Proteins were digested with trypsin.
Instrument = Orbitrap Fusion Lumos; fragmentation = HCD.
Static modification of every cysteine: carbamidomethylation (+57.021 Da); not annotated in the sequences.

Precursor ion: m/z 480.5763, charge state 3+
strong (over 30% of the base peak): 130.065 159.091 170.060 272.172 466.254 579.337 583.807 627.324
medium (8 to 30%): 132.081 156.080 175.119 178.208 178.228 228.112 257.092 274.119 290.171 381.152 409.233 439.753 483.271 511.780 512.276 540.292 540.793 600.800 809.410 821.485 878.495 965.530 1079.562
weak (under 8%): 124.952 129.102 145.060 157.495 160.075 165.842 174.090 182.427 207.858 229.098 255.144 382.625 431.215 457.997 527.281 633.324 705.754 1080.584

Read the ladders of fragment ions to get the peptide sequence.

The precursor ion at m/z 480.5763 carries charge 3+, so its neutral mass is 1438.707 Da.

In the y series, reading runs from the C-terminus and begins at water plus a proton (19.018):
y1 175.119: +156.101 = R
y2 272.172: +97.053 = P
y3 409.233: +137.061 = H
y4 466.254: +57.021 = G
y5 579.337: +113.083 = L/I
y ion 821.485: +242.148 = maybe K + N; order not shown
y ion 878.495: +57.010 = G
y ion 965.530: +87.035 = S
y ion 1079.562: +114.032 = a gap consistent with N, or G + G
What remains between the final y ion and the whole peptide (MH+)? 360.15 = a stretch of undetermined residues

Result: <360.15><114.032>SG<242.148>LGHPR, incomplete where a mass is shown. Mass does not tell L from I, so L stands for either.

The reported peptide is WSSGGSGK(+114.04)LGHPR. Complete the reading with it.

WSS accounts for the 360.15 gap (calc. 360.143).
GG accounts for the 114.032 gap (calc. 114.043).
K(+114.04) accounts for the 242.148 gap (calc. 242.138).
Peptide mass: 1438.707 Da (calculated).

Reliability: 0.99
Explained peaks: [(145.060, "internal-SG"), (159.091, "imm(W)"), (175.119, "y1"), (255.144, "y2-NH3"), (272.172, "y2"), (274.119, "b2"), (290.171, "y5++"), (409.233, "y3"), (439.753, "y7++"), (466.254, "y4"), (483.271, "y8++"), (511.780, "y9++"), (540.292, "y10++"), (540.793, "y10++ isotope"), (579.337, "y5"), (583.807, "y11++"), (627.324, "y12++"), (821.485, "y6"), (878.495, "y7"), (965.530, "y8"), (1079.562, "y10")]